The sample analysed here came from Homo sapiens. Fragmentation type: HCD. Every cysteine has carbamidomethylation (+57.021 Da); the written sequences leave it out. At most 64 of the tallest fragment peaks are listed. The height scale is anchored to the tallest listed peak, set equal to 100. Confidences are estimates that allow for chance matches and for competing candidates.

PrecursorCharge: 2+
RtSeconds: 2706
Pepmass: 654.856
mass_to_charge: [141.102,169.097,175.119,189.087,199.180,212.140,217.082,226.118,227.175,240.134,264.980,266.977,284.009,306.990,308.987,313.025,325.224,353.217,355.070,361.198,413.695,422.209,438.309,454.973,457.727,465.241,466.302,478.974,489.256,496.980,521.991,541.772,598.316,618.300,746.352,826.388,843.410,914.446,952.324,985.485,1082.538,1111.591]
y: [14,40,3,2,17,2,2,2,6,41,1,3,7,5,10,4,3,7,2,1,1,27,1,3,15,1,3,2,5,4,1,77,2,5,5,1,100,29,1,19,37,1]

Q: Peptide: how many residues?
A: Residue count: 11.

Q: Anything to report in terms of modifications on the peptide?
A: No, none to report.

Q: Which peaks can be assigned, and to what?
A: internal PA-CO at 141.10; internal PA at 169.10; y1 at 175.12; a2 at 199.18; internal PQ at 226.12; b2 at 227.18; internal PAA at 240.13; internal LPAA at 353.22; y2 at 361.20; y6-NH3^2 at 413.70; y6^2 at 422.21; a5 at 438.31; y7^2 at 457.73; b5 at 466.30; y3 at 489.26; y9^2 at 541.77; y10^2 at 598.32; y4 at 618.30; y5 at 746.35; y6-NH3 at 826.39; y6 at 843.41; y7 at 914.45; y8 at 985.49; y9 at 1082.54

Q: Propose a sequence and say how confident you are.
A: {"LLPAAPQEQWR": "99%"}

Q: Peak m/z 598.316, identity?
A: The ion y10^2 accounts for m/z 598.316: the last 10 residues (LPAAPQEQWR), charge 2+.